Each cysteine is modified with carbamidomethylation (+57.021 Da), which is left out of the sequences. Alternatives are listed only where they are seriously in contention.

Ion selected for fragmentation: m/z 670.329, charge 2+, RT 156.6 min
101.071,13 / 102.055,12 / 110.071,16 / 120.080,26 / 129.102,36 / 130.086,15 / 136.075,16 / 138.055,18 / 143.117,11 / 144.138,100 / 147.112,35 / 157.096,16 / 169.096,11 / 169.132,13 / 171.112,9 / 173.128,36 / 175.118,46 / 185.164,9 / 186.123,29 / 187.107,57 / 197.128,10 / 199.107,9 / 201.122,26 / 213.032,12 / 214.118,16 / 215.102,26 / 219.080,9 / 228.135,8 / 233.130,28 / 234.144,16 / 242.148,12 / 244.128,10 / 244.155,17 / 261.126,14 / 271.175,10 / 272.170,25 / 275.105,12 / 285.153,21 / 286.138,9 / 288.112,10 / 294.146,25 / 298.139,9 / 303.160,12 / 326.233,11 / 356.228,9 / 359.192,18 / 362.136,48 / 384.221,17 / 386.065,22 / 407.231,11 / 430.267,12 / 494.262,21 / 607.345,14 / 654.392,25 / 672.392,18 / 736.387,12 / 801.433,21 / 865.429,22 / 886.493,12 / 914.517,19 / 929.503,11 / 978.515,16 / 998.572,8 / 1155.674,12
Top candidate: DVM(+15.99)LEELSLM(+15.99)K
Probability: 99%
Close rivals: none in contention
Bonds covered: 9 of 10; Protein's organism: Danio rerio; Precursor neutral mass: 1338.643 Da
Fragment ions:
  102.055 imm E
  129.102 y1-H2O
  130.086 y1-NH3
  147.112 y1
  187.107 a2
  215.102 b2
  294.146 y2
  298.139 b3-CH4SO
  362.136 b3
  407.231 y3
  430.267 y4-CH4SO
  494.262 y4
  607.345 y5
  672.392 y6-CH4SO
  736.387 y6
  801.433 y7-CH4SO
  865.429 y7
  914.517 y8-CH4SO
  978.515 y8

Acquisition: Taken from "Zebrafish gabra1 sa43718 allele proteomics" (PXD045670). The sample comes from Danio rerio. Sample conditions: material: whole brain homogenate. The protease used was trypsin. The mass spectrometer used for acquisition was Q Exactive.